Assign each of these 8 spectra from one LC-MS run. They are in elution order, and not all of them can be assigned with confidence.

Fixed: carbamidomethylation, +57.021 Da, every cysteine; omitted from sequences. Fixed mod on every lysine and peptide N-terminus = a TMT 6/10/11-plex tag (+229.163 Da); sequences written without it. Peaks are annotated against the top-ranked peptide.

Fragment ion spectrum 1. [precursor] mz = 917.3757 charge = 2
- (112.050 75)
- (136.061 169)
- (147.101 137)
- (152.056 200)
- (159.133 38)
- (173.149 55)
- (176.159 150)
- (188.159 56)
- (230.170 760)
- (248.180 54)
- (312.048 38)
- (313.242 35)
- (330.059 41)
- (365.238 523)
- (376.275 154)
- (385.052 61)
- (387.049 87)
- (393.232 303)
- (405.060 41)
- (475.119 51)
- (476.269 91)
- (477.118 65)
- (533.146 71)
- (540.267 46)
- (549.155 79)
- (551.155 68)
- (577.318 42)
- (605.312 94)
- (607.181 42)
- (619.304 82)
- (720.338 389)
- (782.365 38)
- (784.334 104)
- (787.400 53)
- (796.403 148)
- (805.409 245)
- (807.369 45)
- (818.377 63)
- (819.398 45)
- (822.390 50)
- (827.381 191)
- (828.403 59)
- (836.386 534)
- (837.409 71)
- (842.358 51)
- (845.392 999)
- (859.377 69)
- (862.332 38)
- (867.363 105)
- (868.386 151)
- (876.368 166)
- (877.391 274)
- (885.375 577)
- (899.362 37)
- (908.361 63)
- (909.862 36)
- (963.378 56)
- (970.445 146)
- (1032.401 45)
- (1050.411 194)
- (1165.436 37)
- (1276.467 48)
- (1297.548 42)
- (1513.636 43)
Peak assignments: y1 at 376.275; y2 at 619.304; y3 at 862.332; y4 at 963.378; y5 at 1050.411; y6 at 1165.436; b1 at 393.232; b2 at 540.267; b4 at 784.334; y5-H2O at 1032.401; y7-H2O at 1276.467; b2-CH4SO at 476.269; b3-CH4SO at 605.312; b4-CH4SO at 720.338; b5-CH4SO at 807.369; a1 at 365.238; p-H3PO4++ at 868.386; p-CH4SO++ at 885.375; p-H2O++ at 908.361; whole tag at 230.170
Peptide: YM[Oxidation]EDSTY[Phospho]Y[Phospho]K
Probability: 99%
Bond coverage: 8 of 8; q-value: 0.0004; Observed mass: 1832.737 Da

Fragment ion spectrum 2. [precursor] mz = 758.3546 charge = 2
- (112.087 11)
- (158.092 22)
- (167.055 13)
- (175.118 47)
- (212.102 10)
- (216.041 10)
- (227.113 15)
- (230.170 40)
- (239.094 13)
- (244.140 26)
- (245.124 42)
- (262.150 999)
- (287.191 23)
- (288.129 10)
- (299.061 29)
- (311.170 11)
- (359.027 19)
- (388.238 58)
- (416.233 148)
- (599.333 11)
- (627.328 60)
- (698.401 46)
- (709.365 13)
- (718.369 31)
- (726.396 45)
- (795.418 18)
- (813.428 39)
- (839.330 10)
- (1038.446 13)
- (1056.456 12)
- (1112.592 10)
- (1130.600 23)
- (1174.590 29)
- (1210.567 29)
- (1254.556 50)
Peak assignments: nothing assigned
Peptide: no peptide assigned
Observed mass: 1514.695 Da

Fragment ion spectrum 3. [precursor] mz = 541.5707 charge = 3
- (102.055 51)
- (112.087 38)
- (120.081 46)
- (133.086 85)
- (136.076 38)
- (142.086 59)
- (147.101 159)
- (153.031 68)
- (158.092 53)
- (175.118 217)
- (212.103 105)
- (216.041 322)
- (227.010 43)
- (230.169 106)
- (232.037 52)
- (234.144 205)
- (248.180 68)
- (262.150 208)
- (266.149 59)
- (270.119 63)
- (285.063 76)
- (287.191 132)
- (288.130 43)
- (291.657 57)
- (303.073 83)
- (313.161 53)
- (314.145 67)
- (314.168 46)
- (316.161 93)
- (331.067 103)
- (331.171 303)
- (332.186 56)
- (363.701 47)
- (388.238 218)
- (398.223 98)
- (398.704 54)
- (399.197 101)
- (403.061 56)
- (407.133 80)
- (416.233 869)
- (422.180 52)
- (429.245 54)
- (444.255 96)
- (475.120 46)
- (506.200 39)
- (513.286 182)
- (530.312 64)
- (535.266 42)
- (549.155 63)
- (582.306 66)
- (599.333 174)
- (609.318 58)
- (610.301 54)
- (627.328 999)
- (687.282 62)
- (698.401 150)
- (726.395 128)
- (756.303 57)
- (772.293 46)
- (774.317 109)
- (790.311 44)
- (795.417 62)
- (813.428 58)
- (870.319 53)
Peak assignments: nothing assigned
Peptide: no confident match
Observed mass: 1621.690 Da

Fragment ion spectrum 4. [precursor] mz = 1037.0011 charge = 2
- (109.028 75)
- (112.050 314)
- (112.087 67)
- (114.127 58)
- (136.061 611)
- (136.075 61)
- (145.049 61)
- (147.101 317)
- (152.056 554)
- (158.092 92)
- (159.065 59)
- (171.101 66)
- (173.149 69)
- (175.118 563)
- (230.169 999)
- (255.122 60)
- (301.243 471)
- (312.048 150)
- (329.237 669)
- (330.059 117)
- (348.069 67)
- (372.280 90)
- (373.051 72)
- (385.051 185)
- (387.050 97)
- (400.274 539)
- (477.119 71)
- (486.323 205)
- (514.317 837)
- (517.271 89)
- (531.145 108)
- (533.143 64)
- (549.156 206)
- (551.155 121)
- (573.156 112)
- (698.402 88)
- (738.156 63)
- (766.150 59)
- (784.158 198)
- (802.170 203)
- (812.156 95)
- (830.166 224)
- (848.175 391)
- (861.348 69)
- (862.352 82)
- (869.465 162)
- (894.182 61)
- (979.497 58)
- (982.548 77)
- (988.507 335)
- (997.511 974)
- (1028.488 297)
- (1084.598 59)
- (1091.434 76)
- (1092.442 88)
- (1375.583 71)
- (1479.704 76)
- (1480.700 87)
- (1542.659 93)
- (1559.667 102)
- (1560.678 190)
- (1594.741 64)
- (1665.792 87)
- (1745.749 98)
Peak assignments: y1 at 175.118; y4 at 517.271; y6 at 861.348; y8 at 1091.434; y11 at 1375.583; y13 at 1559.667; b1 at 329.237; b2 at 400.274; b3 at 514.317; b5 at 698.402; b7 at 869.465; b8 at 982.548; y1-NH3 at 158.092; a1 at 301.243; a2 at 372.280; a3 at 486.323; p-NH3++ at 1028.488; imm(R-NH3) at 112.087; imm(Y) at 136.075; whole tag at 230.169; y8 13C at 1092.442; y13 13C at 1560.678
Peptide: VANPSGNLTETY[Phospho]VQDR
Probability: 90%
Bond coverage: 9 of 15; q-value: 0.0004; Observed mass: 2071.988 Da

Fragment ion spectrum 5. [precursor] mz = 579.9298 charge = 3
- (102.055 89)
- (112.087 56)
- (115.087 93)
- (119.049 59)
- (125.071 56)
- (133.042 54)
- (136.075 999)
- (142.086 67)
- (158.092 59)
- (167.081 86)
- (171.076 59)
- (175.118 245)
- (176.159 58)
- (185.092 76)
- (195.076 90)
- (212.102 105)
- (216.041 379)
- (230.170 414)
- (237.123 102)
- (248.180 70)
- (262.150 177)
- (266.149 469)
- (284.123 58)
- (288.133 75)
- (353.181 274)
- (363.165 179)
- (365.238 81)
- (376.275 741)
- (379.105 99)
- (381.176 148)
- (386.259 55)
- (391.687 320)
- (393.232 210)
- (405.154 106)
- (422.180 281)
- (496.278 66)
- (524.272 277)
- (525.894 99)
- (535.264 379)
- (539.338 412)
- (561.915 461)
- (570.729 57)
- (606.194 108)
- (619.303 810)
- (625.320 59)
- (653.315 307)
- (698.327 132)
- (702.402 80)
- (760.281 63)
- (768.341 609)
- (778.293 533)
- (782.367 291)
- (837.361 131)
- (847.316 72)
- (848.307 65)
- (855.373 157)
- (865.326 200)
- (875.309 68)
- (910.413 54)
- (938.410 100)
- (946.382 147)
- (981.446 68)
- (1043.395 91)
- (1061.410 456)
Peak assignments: y1 at 376.275; y2 at 619.303; y3 at 782.367; y3++ at 391.687; b1 at 393.232; b2 at 524.272; b3 at 653.315; b4 at 768.341; b5 at 855.373; b5-H2O at 837.361; b6-H2O at 938.410; a1 at 365.238; a2 at 496.278; a3 at 625.320; imm(E) at 102.055; imm(Y) at 136.075; imm(Y(ph)) at 216.041; whole tag at 230.170
Peptide: YMEDSTYY[Phospho]K
Probability: 65%
Other candidates: YMEDSTY[Phospho]YK (confidence 35%)
Observed mass: 1736.768 Da

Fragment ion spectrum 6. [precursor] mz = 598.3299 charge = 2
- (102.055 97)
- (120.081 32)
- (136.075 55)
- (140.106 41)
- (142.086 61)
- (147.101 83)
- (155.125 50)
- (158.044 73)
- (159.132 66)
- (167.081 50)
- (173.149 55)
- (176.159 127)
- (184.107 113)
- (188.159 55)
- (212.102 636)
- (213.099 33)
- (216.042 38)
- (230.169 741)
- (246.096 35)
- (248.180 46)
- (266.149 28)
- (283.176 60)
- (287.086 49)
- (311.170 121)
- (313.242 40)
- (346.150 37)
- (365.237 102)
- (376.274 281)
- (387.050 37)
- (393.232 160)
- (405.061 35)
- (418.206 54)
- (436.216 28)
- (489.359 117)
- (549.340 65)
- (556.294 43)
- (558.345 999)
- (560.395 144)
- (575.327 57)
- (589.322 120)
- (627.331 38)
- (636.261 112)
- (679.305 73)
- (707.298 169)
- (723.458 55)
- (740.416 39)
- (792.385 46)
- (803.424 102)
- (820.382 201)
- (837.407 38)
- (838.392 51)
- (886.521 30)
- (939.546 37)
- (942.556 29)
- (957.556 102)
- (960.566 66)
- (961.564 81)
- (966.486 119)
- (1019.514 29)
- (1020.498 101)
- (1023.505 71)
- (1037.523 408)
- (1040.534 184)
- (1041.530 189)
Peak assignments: nothing assigned
Peptide: no reliable match
Observed mass: 1194.645 Da

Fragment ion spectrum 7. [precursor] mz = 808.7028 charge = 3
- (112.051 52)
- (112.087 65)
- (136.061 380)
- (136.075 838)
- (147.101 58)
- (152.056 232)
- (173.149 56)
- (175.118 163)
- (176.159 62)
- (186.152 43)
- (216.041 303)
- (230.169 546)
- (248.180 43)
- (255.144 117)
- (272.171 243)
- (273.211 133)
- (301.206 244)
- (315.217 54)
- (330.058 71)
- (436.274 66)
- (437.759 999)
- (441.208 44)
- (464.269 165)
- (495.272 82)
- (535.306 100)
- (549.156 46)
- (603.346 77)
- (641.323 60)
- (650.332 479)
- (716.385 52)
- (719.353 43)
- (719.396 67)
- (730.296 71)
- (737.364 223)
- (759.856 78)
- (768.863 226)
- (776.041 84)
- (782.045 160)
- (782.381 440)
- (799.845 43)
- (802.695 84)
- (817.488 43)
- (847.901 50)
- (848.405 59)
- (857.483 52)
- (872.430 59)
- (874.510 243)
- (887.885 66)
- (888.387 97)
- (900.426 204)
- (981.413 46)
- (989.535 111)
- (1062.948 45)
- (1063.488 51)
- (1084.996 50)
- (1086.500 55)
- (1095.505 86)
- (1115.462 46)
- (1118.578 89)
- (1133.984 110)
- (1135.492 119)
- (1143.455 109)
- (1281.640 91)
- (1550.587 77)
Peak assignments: y1 at 175.118; y2 at 272.171; y3++ at 315.217; y5 at 817.488; y6 at 874.510; y6++ at 437.759; y7 at 989.535; y7++ at 495.272; y8 at 1118.578; y9 at 1281.640; y9++ at 641.323; y12++ at 887.885; b1 at 301.206; b2 at 464.269; b3 at 535.306; b4 at 650.332; b5 at 737.364; b6 at 900.426; b7 at 1143.455; b10 at 1550.587; y2-NH3 at 255.144; y6-NH3 at 857.483; b5-H2O at 719.353; a1 at 273.211; a2 at 436.274; a6 at 872.430; a7 at 1115.462; p-H3PO4+++ at 776.041; p-H2O+++ at 802.695; internal-GGMK at 603.346; imm(R-NH3) at 112.087; imm(Y) at 136.075; imm(Y(ph)) at 216.041; whole tag at 230.169; y12++ 13C at 888.387
Peptide: AYADSYY[Phospho]YEDGGMKPR
Probability: 95%
Bond coverage: 14 of 15; Observed mass: 2423.087 Da

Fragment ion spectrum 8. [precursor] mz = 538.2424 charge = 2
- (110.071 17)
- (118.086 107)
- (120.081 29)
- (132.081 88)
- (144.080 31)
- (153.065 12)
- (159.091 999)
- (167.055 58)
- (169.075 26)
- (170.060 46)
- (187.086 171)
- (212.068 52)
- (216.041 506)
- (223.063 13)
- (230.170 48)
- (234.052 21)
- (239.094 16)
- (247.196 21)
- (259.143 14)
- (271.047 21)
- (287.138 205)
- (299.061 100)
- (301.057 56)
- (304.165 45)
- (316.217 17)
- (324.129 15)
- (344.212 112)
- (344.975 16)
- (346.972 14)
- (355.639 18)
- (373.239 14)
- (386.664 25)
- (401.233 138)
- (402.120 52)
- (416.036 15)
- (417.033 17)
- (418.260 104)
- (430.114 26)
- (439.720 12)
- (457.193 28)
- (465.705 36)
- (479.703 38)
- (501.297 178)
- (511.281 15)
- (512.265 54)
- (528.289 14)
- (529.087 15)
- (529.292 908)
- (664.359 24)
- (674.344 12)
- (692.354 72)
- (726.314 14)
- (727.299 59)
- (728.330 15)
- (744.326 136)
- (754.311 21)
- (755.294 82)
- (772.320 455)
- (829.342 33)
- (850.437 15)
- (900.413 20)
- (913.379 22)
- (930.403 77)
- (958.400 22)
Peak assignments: nothing assigned
Peptide: none found
Observed mass: 1074.470 Da

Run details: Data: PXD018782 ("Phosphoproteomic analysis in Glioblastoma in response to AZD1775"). Sample source (organism): Homo sapiens. Conditions of this sample: strain: patient-derived xenograft line GBM12; material: glioblastoma xenograft tumour tissue; health: glioblastoma; method: TMT5plex labelling. The peptides come from proteins digested with trypsin. MS/MS fragmentation: HCD.